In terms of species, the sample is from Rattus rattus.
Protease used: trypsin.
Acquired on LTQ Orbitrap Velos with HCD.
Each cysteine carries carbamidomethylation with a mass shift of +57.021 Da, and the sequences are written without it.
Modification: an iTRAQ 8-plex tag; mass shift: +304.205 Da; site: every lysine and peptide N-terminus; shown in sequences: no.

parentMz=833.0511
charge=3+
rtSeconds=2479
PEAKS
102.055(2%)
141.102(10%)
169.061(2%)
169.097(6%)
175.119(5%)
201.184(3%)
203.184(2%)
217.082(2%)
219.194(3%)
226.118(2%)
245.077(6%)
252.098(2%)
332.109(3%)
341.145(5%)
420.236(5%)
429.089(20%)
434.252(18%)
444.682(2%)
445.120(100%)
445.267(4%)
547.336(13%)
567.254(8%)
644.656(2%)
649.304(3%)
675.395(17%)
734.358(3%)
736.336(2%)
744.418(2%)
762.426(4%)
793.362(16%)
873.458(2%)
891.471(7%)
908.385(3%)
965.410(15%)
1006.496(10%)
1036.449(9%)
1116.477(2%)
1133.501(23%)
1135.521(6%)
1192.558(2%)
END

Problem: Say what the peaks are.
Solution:
175.119 → y1
649.304 → y5
736.336 → y6
793.362 → y7
908.385 → y8
965.410 → y9
1036.449 → y10
1133.501 → y11
567.254 → y11 2+
434.252 → b1
547.336 → b2
675.395 → b3
762.426 → b4
891.471 → b5
1006.496 → b6
1135.521 → b7
1192.558 → b8
1116.477 → y11-NH3
744.418 → b4-H2O
873.458 → b5-H2O
141.102 → internal AP-CO
169.097 → internal AP
217.082 → internal SE
226.118 → internal PAG
245.077 → internal ED
332.109 → internal SED
341.145 → internal PAGD
102.055 → imm. E

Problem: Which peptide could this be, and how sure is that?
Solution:
  EIQSEDEGTAPAGDGSSCNIR | secure

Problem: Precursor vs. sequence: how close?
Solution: Error -1.1 ppm vs. calculated m/z 833.0520.

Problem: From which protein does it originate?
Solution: HEXIM P-TEFb complex subunit 2 (Hexim2, A6HJQ2, Rattus norvegicus), residues 49 to 69.

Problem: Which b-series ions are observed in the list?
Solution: b1, b2, b3, b4, b5, b6, b7 and b8.

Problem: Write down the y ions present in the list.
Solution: y1, y5, y6, y7, y8, y9, y10 and y11.